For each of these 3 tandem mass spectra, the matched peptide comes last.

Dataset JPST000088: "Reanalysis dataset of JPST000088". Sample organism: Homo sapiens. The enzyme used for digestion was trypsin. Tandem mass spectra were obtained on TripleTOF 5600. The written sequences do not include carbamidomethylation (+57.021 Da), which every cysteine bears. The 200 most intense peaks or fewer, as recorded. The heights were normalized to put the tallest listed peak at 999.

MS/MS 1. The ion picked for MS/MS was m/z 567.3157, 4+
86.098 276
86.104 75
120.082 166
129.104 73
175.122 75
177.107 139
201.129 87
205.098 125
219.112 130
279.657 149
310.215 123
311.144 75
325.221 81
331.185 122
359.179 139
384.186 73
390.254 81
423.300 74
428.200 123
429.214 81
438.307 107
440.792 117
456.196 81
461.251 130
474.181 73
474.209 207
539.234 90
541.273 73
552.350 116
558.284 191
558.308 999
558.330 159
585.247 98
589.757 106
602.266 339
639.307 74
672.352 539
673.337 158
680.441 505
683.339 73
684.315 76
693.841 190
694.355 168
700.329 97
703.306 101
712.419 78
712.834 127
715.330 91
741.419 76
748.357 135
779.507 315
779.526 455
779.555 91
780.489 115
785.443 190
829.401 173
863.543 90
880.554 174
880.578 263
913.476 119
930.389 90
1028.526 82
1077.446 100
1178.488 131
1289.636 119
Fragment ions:
y1 +R	175.12
y4 +ATN	461.25
y5 +P	558.31
y5²⁺	279.66
y6 +N	672.35
y7 +I	785.44
y8 +Q	913.48
y9 +D	1028.53
y12 +GGF	1289.64
y13²⁺ +P	693.84
b3 +KPV	325.22
b4 +I	438.31
b6 +LE	680.44
b7 +V	779.51
b7²⁺	390.25
b8 +T	880.55
b14²⁺	741.42
y5-NH3	541.27
b8-NH3	863.54
int GF	205.10
int PVI	310.22
int PVIL	423.30
int PGGFDQ	602.27
imm. L/I	86.10
imm. F	120.08
First choice: KPVILEVTPGGFDQINPATNR [firm]
Chemical formula: C101H164N28O31; Matched intensity: 51%; Species: Homo sapiens

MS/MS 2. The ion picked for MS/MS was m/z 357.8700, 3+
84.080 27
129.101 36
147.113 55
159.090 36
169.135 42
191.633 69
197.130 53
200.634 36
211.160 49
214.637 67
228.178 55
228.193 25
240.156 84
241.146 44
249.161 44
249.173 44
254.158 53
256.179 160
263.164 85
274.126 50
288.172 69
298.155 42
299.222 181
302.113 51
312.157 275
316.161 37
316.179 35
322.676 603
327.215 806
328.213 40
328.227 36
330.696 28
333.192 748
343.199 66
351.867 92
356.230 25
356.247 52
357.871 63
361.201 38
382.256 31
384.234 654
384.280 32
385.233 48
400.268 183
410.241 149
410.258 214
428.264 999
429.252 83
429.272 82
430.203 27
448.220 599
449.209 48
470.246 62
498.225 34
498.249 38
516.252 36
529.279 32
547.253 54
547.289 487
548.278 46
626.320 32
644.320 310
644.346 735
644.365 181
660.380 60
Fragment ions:
y1 +K	147.11
y2 +W	333.19
y3 +D	448.22
y4 +V	547.29
y5 +P	644.35
y5²⁺	322.68
b2 +RV	256.18
b3 +A	327.22
b4 +T	428.26
b4²⁺	214.64
b5²⁺ +P	263.16
y1-H2O	129.10
y2-NH3	316.16
y3-H2O	430.20
y4-H2O	529.28
y5-H2O	626.32
b4-H2O	410.26
b5-H2O²⁺	254.16
b7-H2O²⁺	361.20
a2	228.18
a3	299.22
a4	400.27
precursor-H2O³⁺	351.87
precursor³⁺	357.87
int PV-CO	169.14
int PV	197.13
int DW	302.11
int PVD	312.16
imm. K-NH3	84.08
imm. W	159.09
First choice: RVATPVDWK [firm]
Chemical formula: C49H78N14O13; Matched intensity: 71%; Species: Homo sapiens

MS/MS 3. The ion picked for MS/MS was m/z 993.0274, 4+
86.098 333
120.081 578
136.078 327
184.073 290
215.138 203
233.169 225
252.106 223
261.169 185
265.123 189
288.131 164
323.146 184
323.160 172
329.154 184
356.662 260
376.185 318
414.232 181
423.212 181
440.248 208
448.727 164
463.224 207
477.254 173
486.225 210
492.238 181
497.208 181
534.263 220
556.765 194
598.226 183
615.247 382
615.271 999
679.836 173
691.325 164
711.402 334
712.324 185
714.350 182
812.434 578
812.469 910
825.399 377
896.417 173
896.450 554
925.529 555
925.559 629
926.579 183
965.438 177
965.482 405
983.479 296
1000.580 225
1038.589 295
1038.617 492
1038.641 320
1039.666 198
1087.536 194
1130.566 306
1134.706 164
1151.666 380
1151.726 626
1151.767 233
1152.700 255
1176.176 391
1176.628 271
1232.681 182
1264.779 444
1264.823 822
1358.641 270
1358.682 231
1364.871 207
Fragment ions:
y3 +HQR	440.25
y6 +GTL	711.40
y7 +T	812.43
y8 +I	925.53
y9 +L	1038.62
y11 +IL	1264.78
y17²⁺	1000.58
y21²⁺	1232.68
b2 +NH	252.11
b3 +A	323.15
b5 +YE	615.25
b6 +P	712.32
b6²⁺	356.66
b7 +L	825.40
b8 +A	896.42
b8²⁺	448.73
b9 +S	983.48
b9²⁺	492.24
b12 +FLD	1358.64
b12²⁺	679.84
y3-NH3	423.21
b5-NH3	598.23
b9-H2O	965.44
b10-H2O²⁺	556.77
int SFLD	463.22
imm. L/I	86.10
imm. F	120.08
imm. Y	136.08
First choice: NHAYEPLASFLDFITYSYMIDNVILLITGTLHQR [good]
Chemical formula: C184H278N44O52S; Matched intensity: 41%; Species: Homo sapiens